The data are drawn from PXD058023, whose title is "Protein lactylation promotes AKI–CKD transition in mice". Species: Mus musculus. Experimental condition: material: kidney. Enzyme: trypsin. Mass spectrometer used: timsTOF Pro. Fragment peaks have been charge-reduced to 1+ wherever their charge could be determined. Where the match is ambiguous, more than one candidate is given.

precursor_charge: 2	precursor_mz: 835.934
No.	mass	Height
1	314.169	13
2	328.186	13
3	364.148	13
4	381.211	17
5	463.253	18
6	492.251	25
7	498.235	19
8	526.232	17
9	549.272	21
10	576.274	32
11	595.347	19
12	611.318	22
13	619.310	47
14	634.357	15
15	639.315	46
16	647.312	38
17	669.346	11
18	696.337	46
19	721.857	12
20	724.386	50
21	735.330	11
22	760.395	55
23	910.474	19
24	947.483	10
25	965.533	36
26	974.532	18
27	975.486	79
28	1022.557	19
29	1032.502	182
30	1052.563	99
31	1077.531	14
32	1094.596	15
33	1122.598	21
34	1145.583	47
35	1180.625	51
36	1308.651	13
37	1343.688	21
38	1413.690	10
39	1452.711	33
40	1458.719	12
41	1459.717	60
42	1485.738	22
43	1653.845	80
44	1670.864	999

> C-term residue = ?
Lysine (K)

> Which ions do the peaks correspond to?
m/z 381.21: y3
m/z 595.35: y4
m/z 724.39: y5
m/z 965.53: y7
m/z 1052.56: y8
m/z 1180.63: y9
m/z 1343.69: y10
m/z 1458.72: y11
m/z 328.19: b3
m/z 619.31: b5
m/z 947.48: b8
m/z 1670.86: precursor

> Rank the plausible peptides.
LVDYQSQLEK[hydroxyisobutyryl]FSK
Probability correct: 0.90